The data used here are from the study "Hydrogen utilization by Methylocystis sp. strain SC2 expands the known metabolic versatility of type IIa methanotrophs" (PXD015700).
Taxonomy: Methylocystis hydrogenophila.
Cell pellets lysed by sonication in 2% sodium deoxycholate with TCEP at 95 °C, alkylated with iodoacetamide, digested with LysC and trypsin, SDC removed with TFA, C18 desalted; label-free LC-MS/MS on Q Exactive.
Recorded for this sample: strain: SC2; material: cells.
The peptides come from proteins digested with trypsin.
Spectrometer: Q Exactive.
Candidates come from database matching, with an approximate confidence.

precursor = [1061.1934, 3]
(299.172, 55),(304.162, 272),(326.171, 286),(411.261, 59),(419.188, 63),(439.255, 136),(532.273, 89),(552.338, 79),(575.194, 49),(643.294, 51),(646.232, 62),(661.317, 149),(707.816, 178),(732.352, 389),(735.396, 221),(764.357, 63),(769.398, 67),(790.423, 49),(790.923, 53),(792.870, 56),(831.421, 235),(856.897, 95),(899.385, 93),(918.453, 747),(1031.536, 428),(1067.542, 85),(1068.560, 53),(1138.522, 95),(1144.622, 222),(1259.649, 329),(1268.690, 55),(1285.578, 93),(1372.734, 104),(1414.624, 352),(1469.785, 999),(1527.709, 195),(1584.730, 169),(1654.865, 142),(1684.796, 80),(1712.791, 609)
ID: SEQDDAPRPAAFEIGQPLDLLSVAELDER - very high, 99%
Mods: none
Chemical formula: C137H217N37O50
Theoretical neutral mass: 3180.5575 Da
Precursor mass error: +0.3 ppm
Share of listed intensity explained: 96%
Bonds covered: 20 of 28
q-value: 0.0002
Precursor neutral mass: 3180.558 Da
Explained peaks: y13 at 1469.785, y8 at 918.453, b16 at 1712.791, y9 at 1031.536, y6 at 732.352, b13 at 1414.624, y11 at 1259.649, PLD internal at 326.171, y2 at 304.162, y7 at 831.421, y10 at 1144.622, y13^2 at 735.396, b14 at 1527.709, b13^2 at 707.816, b15 at 1584.730, y5 at 661.317, y15 at 1654.865, PLDL internal at 439.255, y12 at 1372.734, b11 at 1138.522, b16^2 at 856.897, b8 at 899.385, b12 at 1285.578, y4 at 532.273, a16 at 1684.796, PLDLL internal at 552.338, y3 at 419.188, b14^2 at 764.357, b6 at 646.232, b15^2 at 792.870, IGQ internal at 299.172, y14-H2O^2 M+1 at 790.923, b12^2 at 643.294, b5 at 575.194, y14-H2O^2 at 790.423